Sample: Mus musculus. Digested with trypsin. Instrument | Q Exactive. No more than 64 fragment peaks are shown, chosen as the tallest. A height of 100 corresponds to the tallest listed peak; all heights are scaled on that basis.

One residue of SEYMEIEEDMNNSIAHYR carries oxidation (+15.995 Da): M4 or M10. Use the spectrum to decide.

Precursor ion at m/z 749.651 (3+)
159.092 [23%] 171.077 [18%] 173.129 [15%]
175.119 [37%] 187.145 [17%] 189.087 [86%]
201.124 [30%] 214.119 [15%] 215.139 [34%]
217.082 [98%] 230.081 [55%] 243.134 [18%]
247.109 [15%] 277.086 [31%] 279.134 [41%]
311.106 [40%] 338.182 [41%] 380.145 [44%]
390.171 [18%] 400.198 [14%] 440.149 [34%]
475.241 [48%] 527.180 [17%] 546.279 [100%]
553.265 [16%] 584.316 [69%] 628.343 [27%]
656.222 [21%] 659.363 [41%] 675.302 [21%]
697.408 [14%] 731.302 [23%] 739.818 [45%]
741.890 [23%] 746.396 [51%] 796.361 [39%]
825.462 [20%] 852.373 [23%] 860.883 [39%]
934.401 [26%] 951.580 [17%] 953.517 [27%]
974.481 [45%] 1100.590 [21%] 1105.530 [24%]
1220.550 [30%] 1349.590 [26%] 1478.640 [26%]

What is seen for y12++ at 739.818, y13++ at 796.361 and y14++ at 860.883 fits M4 and does not fit M10. The site is M4, that is, SEYM[Oxidation]EIEEDMNNSIAHYR.

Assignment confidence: firm, 99%
Peaks accounted for:
* 175.119 = y1
* 338.182 = y2
* 475.241 = y3
* 546.279 = y4
* 659.363 = y5
* 746.396 = y6
* 974.481 = y8
* 1105.530 = y9
* 553.265 = y9++
* 1220.550 = y10
* 1349.590 = y11
* 675.302 = y11++
* 1478.640 = y12
* 739.818 = y12++
* 796.361 = y13++
* 860.883 = y14++
* 934.401 = y15++
* 217.082 = b2
* 380.145 = b3
* 527.180 = b4
* 656.222 = b5
* 731.302 = y12-NH3++
* 852.373 = y14-NH3++
* 189.087 = a2
* 173.129 = internal SI-CO
* 201.124 = internal SI
* 215.139 = internal EI-CO
* 243.134 = internal EI
* 277.086 = internal M[Oxidation]E
* 311.106 = internal YM[Oxidation]
* 390.171 = internal M[Oxidation]EI
* 440.149 = internal EYM[Oxidation]